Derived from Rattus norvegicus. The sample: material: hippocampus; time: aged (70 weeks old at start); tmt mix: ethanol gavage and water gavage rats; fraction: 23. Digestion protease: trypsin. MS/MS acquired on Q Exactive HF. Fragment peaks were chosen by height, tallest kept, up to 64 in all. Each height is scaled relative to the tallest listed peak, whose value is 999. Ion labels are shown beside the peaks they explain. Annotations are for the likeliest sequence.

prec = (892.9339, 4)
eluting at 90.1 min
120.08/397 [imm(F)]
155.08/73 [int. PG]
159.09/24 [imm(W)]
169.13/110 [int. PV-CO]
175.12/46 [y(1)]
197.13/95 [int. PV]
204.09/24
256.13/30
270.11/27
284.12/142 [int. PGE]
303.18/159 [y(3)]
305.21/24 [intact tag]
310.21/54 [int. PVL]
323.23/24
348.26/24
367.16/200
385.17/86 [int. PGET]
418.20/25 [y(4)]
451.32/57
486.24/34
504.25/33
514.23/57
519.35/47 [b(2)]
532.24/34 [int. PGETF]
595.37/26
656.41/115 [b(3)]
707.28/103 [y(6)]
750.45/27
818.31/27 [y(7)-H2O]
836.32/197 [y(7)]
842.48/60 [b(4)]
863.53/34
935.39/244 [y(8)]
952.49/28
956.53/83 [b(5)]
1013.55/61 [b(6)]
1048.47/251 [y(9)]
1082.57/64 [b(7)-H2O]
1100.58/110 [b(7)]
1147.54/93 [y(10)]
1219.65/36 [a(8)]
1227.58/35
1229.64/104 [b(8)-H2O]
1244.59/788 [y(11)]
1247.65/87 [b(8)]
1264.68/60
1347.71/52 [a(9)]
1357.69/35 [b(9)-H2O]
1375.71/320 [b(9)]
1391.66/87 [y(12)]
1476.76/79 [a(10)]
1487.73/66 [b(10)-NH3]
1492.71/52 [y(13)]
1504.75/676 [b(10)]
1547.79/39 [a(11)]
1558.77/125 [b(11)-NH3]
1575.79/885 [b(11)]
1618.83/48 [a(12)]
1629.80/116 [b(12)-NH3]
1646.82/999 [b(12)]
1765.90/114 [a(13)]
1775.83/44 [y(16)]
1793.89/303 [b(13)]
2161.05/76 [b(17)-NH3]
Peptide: [TMTpro]-TIHWNGSFQEAAFPGETFPVLVEC[Carbamidomethyl]EDGAR - high
PTMs: a TMTpro tag on the N-terminus and carbamidomethylation on C24 | Formula: C154[13C]7H235N39[15N]2O49S | Backbone bonds with an ion: 23 of 28 | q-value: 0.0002 | Protein match: Polyamine oxidase (Paox, A0A8I6AEP5) | Protein's organism: Rattus norvegicus | Observed mass: 3567.706 Da | Order not fixed by the main ion series: T1-I2, P14-E16, C24-E25, G27-A28